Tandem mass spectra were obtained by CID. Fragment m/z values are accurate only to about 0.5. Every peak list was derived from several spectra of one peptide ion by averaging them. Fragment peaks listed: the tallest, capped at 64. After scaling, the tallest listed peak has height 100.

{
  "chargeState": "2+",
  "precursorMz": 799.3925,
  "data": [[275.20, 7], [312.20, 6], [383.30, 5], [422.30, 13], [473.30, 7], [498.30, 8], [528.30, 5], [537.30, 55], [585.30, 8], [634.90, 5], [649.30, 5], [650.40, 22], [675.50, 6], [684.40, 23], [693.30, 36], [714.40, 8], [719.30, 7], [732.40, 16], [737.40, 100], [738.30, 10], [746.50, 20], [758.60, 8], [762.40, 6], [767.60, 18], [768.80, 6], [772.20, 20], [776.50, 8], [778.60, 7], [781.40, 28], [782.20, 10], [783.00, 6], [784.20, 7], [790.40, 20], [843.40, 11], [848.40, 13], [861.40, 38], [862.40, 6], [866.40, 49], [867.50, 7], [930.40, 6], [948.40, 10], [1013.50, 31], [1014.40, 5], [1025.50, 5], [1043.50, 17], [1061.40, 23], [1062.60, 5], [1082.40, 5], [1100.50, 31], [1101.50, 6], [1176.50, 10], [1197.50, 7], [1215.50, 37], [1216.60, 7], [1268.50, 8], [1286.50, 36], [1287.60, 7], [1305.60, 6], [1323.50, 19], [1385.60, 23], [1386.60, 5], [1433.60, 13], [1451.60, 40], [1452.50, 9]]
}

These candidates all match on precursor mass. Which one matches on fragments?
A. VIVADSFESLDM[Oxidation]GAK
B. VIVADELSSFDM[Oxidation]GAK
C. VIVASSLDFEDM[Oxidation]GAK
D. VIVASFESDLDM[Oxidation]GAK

Pick A, VIVADSFESLDM[Oxidation]GAK. Looking at matched b and y ions, we get 23 for A, 16 for B, 13 for C and 16 for D.

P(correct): 99%
Peak annotations:
  275.20 y3
  312.20 b3
  383.30 b4
  422.30 y4
  498.30 b5
  537.30 y5
  585.30 b6
  634.90 y12-H2O²⁺
  650.40 y6
  684.40 y13-H2O²⁺
  693.30 y13²⁺
  714.40 b7-H2O
  719.30 y7-H2O
  732.40 b7
  737.40 y7
  738.30 y7 13C
  790.40 precursor-H2O²⁺
  843.40 b8-H2O
  848.40 y8-H2O
  861.40 b8
  862.40 b8 13C
  866.40 y8
  867.50 y8 13C
  930.40 b9-H2O
  948.40 b9
  1013.50 y9
  1014.40 y9 13C
  1043.50 b10-H2O
  1082.40 y10-H2O
  1100.50 y10
  1101.50 y10 13C
  1176.50 b11
  1197.50 y11-H2O
  1215.50 y11
  1216.60 y11 13C
  1268.50 y12-H2O
  1286.50 y12
  1287.60 y12 13C
  1305.60 b12-H2O
  1323.50 b12
  1385.60 y13
  1386.60 y13 13C
  1433.60 b14-H2O
  1451.60 b14
  1452.50 b14 13C